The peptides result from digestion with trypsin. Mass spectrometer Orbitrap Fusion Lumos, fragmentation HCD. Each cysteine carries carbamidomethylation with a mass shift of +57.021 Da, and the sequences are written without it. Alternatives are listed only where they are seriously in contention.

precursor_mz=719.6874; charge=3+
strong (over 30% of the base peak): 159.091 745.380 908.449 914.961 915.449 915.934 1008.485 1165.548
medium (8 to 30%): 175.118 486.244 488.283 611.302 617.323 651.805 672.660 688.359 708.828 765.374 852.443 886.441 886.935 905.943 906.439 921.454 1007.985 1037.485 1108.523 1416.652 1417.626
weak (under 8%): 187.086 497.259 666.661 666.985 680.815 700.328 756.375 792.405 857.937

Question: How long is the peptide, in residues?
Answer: Its length is 20 residues.

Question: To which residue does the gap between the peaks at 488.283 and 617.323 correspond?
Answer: The gap equals 129.040 and corresponds to glutamate (E), which has a residue mass of 129.043.

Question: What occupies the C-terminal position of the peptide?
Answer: The residue is arginine (R).

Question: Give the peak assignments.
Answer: y1 (175.118) | y4 (488.283) | y5 (617.323) | y6 (688.359) | y7 (745.380) | y8 (908.449) | y9 (1037.485) | y10 (1108.523) | y11 (1165.548) | y12++ (651.805) | y14 (1416.652) | y14++ (708.828) | y15++ (765.374) | y16++ (886.441) | y17++ (914.961) | y18++ (1007.985) | y15-H2O++ (756.375) | y17-H2O++ (905.943) | y17-NH3++ (906.439) | b5-NH3 (611.302) | WGK(gg) internal (486.244) | imm. W (159.091) | y16++ isotope (886.935) | y18++ isotope (1008.485)

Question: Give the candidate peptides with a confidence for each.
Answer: AAWGK(gg)IGGHGAEYGAEALER [0.99]